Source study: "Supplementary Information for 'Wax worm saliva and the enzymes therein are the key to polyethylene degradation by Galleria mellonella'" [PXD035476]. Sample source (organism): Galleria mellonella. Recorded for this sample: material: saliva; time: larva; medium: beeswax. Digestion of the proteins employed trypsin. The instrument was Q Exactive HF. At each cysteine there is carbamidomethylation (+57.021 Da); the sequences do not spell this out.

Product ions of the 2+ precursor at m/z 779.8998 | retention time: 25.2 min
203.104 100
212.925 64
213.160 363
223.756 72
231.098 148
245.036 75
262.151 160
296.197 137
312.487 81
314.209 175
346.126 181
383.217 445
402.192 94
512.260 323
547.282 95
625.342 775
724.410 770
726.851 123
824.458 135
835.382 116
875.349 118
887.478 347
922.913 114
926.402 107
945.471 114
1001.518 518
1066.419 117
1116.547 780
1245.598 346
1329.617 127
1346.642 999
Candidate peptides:
1. VITEDNYVLEAHR - confident
Modified residues: none; Molecular formula: C68H107N19O23; Matched intensity: 82%; Bond coverage: 9 of 12; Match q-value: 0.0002; Taxon: Galleria mellonella; Observed mass: 1557.785 Da; Residues whose order the peaks leave open: V1-I2, A11-R13
Peak assignments:
203.104 100 internal TE-CO
212.925 64 ?
213.160 363 b2
223.756 72 ?
231.098 148 internal TE
245.036 75 ?
262.151 160 ?
296.197 137 b3-H2O
312.487 81 ?
314.209 175 b3
346.126 181 internal TED
383.217 445 y3
402.192 94 ?
512.260 323 y4
547.282 95 ?
625.342 775 y5
724.410 770 y6
726.851 123 ?
824.458 135 ?
835.382 116 b7
875.349 118 ?
887.478 347 y7
922.913 114 ?
926.402 107 ?
945.471 114 ?
1001.518 518 y8
1066.419 117 ?
1116.547 780 y9
1245.598 346 y10
1329.617 127 y11-NH3
1346.642 999 y11